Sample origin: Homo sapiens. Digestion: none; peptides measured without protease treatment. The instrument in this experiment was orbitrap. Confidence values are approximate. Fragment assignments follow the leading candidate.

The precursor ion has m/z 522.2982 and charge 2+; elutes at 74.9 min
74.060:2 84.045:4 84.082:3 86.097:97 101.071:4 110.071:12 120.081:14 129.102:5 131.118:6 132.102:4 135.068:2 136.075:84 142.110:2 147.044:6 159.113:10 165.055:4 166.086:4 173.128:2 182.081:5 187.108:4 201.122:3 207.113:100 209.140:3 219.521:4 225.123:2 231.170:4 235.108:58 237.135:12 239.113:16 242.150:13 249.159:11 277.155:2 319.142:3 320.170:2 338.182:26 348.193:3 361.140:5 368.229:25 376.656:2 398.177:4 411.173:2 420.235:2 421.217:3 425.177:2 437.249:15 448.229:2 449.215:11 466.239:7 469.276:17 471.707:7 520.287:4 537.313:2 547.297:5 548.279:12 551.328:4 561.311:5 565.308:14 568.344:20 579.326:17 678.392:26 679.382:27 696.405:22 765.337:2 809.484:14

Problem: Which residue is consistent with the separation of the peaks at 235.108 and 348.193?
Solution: The match is leucine or isoleucine (L/I): gap 113.085, residue mass 113.084.

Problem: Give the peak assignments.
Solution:
- 74.060: imm T
- 84.045: imm Q-NH3
- 86.097: imm L/I
- 101.071: imm Q
- 110.071: imm H
- 132.102: y(1)
- 136.075: imm Y
- 173.128: internal VT-CO
- 201.122: internal VT
- 207.113: a(2)
- 209.140: internal HV-CO
- 231.170: y(2)
- 235.108: b(2)
- 237.135: internal HV
- 239.113: internal TH
- 242.150: internal IQ
- 249.159: internal YI-CO
- 277.155: internal YI
- 320.170: internal VTH-H2O
- 338.182: internal VTH
- 348.193: b(3)
- 368.229: y(3)
- 437.249: internal VTHV
- 466.239: internal QVTH
- 469.276: y(4)
- 568.344: y(5)
- 678.392: y(6)-H2O
- 679.382: y(6)-NH3
- 696.405: y(6)
- 809.484: y(7)

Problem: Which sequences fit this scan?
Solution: AYIQVTHVI
Certainty: 99%

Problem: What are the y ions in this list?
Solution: y1, y2, y3, y4, y5, y6 and y7.

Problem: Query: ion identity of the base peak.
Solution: The identity of the m/z 207.113 peak is a(2): the first 2 residues (AY), charge 1+, minus CO.